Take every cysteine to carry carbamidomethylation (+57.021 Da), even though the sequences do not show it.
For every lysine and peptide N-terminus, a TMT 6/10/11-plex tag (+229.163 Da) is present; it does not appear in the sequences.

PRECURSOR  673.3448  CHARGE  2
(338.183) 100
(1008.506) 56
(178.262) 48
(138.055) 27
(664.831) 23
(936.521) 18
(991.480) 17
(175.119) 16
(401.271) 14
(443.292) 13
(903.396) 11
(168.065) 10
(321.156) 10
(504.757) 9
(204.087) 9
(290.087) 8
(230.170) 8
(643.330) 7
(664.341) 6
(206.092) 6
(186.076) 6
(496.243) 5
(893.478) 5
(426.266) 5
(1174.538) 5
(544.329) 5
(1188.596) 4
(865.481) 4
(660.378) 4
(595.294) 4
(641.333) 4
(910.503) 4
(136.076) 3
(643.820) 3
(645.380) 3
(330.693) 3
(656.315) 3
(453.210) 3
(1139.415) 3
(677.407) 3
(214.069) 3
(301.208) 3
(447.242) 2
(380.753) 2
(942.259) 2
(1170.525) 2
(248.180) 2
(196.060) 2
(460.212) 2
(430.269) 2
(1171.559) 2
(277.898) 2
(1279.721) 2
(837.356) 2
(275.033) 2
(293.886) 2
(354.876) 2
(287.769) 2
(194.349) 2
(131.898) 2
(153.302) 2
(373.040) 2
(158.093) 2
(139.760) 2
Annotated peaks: 136.076 [Y immonium], 158.093 [y1-NH3], 175.119 [y1], 230.170 [intact tag], 321.156 [y2-NH3], 330.693 [b4-NH3²⁺], 338.183 [y2], 426.266 [b2-NH3], 443.292 [b2], 447.242 [b6²⁺], 453.210 [y3], 496.243 [b7-NH3²⁺], 504.757 [b7²⁺], 660.378 [b4-NH3], 664.341 [p-H2O²⁺], 664.831 [p-NH3²⁺], 677.407 [b4], 865.481 [a6], 893.478 [b6], 903.396 [y7], 991.480 [b7-NH3], 1008.506 [b7], 1171.559 [b8]
Suggested sequence: GRPHSEDYR, almost certain, 98%
Mods: only the fixed ones
Molecular formula: C54[13C]4H89N18[15N]O18
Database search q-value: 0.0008
Protein match: inorganic diphosphatase (LOC100756805, A0A8C2M1F1)
Taxon: Cricetulus griseus
Measured neutral mass: 1344.675 Da
Order taken from the database: G1-R2, P3-H4, S5-E6

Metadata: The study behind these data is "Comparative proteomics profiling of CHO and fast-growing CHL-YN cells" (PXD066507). Organism(s): Cricetulus griseus. Conditions of this sample: tmt channels: CHO-K1-IgG cells, CHL-YN-IgG cells, lung tissue (triplicates); fraction: 12. Proteins were cut into peptides with trypsin. Measured on Orbitrap Fusion Lumos (HCD).